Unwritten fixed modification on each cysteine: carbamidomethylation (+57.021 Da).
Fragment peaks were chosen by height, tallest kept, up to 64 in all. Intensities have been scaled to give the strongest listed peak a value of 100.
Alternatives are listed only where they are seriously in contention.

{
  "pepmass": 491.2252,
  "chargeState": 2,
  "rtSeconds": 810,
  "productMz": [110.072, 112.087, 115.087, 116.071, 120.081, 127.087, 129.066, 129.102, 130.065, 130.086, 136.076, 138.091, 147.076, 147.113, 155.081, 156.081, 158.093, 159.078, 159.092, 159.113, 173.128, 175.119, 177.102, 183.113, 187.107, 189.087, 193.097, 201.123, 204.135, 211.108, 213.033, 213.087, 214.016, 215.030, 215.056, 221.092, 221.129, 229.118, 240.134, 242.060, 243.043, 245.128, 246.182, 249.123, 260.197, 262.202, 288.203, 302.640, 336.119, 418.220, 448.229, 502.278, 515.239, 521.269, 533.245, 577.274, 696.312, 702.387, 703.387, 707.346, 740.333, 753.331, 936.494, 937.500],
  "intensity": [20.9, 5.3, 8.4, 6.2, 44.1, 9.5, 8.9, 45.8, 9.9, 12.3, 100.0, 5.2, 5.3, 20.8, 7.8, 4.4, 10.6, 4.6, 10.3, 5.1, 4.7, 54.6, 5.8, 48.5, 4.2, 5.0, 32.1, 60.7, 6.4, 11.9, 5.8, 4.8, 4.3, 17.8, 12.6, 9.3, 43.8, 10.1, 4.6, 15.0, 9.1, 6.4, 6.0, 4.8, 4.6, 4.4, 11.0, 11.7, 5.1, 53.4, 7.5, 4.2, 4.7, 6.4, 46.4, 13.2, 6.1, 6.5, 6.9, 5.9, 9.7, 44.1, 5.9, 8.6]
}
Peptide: EVGYDGWR (high, 99%)
Modifications: none; Elemental formula: C44H60N12O14; Matched intensity: 46%; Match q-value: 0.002; From protein: alpha-amylase (LOC100821502, I1HQX9); Position in protein: 638-645; Protein's organism: Brachypodium distachyon
Ion assignments: immonium Y at 136.076, a2 at 201.123, y1 at 175.119, y3 at 418.220, y4 at 533.245, y6 at 753.331, int GY-28 at 193.097, b2-18 at 211.108, y1-17 at 158.093, immonium W at 159.092, b2 at 229.118, int GY at 221.092, y5 at 696.312, immonium R-17 at 112.087, int GYD at 336.119, y4-18 at 515.239

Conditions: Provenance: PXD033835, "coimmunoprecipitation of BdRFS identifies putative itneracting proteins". In terms of species, the sample is from Brachypodium distachyon. Experimental condition: material: leaf; health: healthy; extract: co-immunoprecipitation eluate, in-gel trypsin digest. Peptides were produced with trypsin as the protease. The instrument was Q Exactive HF, and the fragmentation method was HCD.